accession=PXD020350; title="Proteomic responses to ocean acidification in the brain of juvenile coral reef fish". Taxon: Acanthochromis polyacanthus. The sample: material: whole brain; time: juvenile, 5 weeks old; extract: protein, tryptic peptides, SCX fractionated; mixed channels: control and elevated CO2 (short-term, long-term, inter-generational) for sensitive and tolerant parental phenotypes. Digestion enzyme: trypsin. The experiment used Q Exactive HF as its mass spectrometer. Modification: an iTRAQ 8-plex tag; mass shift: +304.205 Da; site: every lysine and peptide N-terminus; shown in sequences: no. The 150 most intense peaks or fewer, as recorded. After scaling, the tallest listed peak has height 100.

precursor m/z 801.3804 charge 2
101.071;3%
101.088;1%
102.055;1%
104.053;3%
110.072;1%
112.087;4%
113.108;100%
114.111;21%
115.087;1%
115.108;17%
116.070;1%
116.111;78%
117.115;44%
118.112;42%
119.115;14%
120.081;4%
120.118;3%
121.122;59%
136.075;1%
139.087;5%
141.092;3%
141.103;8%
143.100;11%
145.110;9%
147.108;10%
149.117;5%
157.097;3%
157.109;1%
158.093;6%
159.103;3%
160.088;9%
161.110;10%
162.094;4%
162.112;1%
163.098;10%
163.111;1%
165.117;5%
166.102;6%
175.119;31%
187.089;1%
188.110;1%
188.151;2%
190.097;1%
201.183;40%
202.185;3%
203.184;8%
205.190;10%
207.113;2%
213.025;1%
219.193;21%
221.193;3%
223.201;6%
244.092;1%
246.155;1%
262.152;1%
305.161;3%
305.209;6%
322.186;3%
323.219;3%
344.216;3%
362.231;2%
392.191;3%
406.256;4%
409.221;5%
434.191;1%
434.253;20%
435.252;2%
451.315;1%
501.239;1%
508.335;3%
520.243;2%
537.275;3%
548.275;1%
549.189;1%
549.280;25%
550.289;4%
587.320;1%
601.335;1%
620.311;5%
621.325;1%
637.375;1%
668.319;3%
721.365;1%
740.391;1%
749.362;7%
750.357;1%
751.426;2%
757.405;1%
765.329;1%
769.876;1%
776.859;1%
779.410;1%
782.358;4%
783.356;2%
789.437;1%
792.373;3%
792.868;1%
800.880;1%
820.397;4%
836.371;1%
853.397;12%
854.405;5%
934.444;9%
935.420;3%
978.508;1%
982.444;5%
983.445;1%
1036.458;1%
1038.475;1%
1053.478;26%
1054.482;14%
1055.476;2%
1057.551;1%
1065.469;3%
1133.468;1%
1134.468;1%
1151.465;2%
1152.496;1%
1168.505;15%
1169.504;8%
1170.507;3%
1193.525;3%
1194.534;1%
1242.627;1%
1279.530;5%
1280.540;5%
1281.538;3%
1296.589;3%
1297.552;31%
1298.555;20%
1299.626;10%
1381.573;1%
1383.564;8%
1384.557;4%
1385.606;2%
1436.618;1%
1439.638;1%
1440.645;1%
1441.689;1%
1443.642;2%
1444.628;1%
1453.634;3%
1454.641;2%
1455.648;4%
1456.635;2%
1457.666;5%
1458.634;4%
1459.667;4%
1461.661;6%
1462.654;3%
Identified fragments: y(1) +R = 175.119 | y(2) +F = 322.186 | y(3) +S = 409.221 | y(4) +Q = 537.275 | y(5) +M = 668.319 | y(6) +N = 782.358 | y(7) +A = 853.397 | y(8) +E = 982.444 | y(9) +A = 1053.478 | y(10) +D = 1168.505 | b(1) +E = 434.253 | b(2) +D = 549.280 | b(3) +A = 620.311 | b(4) +E = 749.362 | b(5) +A = 820.397 | b(6) +N = 934.444 | b(7) +M = 1065.469 | b(8) +Q = 1193.525 | y(1)-H2O = 157.109 | y(1)-NH3 = 158.093 | y(2)-NH3 = 305.161 | y(3)-NH3 = 392.191 | y(4)-NH3 = 520.243 | y(6)-NH3 = 765.329 | y(7)-NH3 = 836.371 | y(9)-NH3 = 1036.458 | y(10)-NH3 = 1151.465 | a(1) = 406.256 | a(4) = 721.365 | precursor-H2O++ = 792.373 | imm. Q = 101.071 | imm. E = 102.055 | imm. M = 104.053 | imm. R-NH3 = 112.087 | reporter ion = 113.108 | reporter ion = 114.111 | reporter ion = 115.108 | reporter ion = 116.111 | reporter ion = 117.115 | reporter ion = 118.112 | reporter ion = 119.115 | reporter ion = 120.118 | reporter ion = 121.122 | b(2) 13C = 550.289 | y(6) 13C = 783.356 | precursor-H2O++ 13C = 792.868 | y(7) 13C = 854.405 | y(8) 13C = 983.445 | y(9) 13C = 1054.482 | y(10) 13C = 1169.504 | y(10) 13C2 = 1170.507 | b(8) 13C = 1194.534
Candidates: {"EDAEANMQSFR": "confident"}
Modifications: only the fixed ones
Monoisotopic mass: 1600.7458 Da
Precursor mass error: +0.3 ppm
Bond coverage: 10 of 10
Precursor neutral mass: 1600.746 Da
Residues the ladder does not order: none